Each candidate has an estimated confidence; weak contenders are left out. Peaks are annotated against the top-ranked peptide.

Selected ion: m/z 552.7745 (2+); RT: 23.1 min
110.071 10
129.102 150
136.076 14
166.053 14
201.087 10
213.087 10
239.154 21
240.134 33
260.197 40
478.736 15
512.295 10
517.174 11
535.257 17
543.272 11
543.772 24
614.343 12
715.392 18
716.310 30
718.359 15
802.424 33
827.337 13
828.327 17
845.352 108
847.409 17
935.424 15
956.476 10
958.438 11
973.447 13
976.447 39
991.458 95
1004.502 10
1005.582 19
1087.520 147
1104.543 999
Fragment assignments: 260.197 y2+ | 718.359 y6+ | 847.409 y7+ | 976.447 y8+ | 716.310 b6+ | 845.352 b7+ | 973.447 b8+ | 958.438 y8-H2O+ | 240.134 b2-H2O+ | 827.337 b7-H2O+ | 828.327 b7-NH3+ | 543.772 p-H2O++ | 1104.543 p+
Peptide call: KEEEEAEKL (99%)
Molecular formula: C46H77N11O20 | Theoretical neutral mass: 1103.5346 Da | Intensity explained: 68% | Backbone bonds with an ion: 6 of 8 | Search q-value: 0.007 | Source protein: E3 ubiquitin-protein ligase TRIM34 (TRIM34, Q9BYJ4) | Residues: 153-161

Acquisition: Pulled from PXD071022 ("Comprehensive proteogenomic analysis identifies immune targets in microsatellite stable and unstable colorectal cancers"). The sample derives from Homo sapiens. The sample: material: primary tumor tissue (colon); clinical group: colorectal adenocarcinoma; extract: HLA class I peptides (W6/32 immunoprecipitation). Note that the peptides were measured with no protease digestion. The instrument used was Orbitrap Ascend.